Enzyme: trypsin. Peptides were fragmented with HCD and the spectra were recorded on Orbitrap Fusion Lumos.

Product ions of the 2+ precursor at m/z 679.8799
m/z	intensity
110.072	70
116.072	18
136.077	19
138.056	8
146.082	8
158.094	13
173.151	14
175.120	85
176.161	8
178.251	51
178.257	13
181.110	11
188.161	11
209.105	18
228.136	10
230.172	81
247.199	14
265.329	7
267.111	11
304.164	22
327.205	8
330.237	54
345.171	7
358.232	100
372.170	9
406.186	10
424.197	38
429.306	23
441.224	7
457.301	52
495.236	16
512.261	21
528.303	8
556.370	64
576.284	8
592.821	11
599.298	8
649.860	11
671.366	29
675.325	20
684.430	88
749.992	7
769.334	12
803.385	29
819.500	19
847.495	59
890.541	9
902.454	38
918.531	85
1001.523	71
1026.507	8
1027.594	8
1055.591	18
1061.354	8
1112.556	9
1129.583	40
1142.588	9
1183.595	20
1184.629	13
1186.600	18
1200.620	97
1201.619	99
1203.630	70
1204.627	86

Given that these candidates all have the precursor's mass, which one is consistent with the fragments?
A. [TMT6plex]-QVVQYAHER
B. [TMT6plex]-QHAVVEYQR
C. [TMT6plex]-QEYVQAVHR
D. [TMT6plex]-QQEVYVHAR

Final answer: A, [TMT6plex]-QVVQYAHER.

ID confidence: confident
Fragment ions:
110.072: H immonium
136.077: Y immonium
158.094: y1-NH3+
175.120: y1+
181.110: internal AH-CO
209.105: internal AH
228.136: internal VQ
230.172: cleaved tag
267.111: internal HE
304.164: y2+
327.205: internal VVQ
330.237: a1+
358.232: b1+
372.170: internal YAH
424.197: y3-NH3+
429.306: a2+
441.224: y3+
457.301: b2+
495.236: y4-NH3+
512.261: y4+
528.303: b7++
556.370: b3+
592.821: b8++
671.366: precursor-NH3++
675.325: y5+
684.430: b4+
803.385: y6+
819.500: a5+
847.495: b5+
890.541: a6+
902.454: y7+
918.531: b6+
1001.523: y8+
1027.594: a7+
1055.591: b7+
1184.629: b8+